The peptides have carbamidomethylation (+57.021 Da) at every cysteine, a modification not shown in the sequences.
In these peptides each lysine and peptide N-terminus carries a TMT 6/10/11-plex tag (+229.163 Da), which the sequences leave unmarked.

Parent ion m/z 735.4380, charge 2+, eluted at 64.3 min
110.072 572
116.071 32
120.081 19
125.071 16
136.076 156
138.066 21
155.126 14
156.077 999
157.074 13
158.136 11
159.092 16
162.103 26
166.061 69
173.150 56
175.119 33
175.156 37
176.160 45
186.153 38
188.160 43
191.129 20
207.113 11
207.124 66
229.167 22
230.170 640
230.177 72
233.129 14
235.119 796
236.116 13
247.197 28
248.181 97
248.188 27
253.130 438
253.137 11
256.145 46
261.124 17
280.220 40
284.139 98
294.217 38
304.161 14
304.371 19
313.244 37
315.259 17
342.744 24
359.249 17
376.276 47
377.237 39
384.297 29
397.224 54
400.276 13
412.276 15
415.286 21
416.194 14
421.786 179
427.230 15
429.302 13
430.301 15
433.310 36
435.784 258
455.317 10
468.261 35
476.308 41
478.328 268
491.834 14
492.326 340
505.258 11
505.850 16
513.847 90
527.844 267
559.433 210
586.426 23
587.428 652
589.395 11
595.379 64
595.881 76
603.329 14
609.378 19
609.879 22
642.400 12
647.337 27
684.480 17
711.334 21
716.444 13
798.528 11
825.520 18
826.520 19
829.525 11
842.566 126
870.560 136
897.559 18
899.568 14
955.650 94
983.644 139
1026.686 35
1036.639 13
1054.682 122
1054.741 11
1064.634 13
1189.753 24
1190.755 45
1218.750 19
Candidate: KPWLAYPH (confidence 99%)
Elemental formula: C67[13C]8H110N14[15N]2O14 | Monoisotopic mass: 1468.8597 Da | Precursor mass error: +1.2 ppm | Cleavages seen: 7 of 7 | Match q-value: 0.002 | Organism: Homo sapiens | Observed mass: 1468.861 Da | Peptide ends: one end was not made by the enzyme | Residues the ladder does not order: none
Assigned peaks:
- 110.07: Imm-H
- 136.08: Imm-Y
- 138.07: y1-H2O
- 156.08: y1
- 159.09: Imm-W
- 230.17: whole tag
- 233.13: int YP-CO
- 235.12: y2-H2O
- 253.13: y2
- 256.15: int PW-CO
- 261.12: int YP
- 284.14: int PW
- 397.22: int PWL
- 416.19: y3
- 468.26: int PWLA
- 492.33: b4 2+
- 527.84: b5 2+
- 559.43: a1
- 587.43: b1
- 609.38: b6 2+
- 609.88: b6 2+ iso1
- 684.48: b2
- 842.57: a3
- 870.56: b3
- 955.65: a4
- 983.64: b4
- 1026.69: a5
- 1054.68: b5

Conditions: Material from Homo sapiens was analysed. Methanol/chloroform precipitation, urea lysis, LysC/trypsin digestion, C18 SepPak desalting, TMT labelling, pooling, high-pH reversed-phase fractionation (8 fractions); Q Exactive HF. The digesting enzyme was trypsin. Fragmentation by HCD; spectra measured on Q Exactive HF.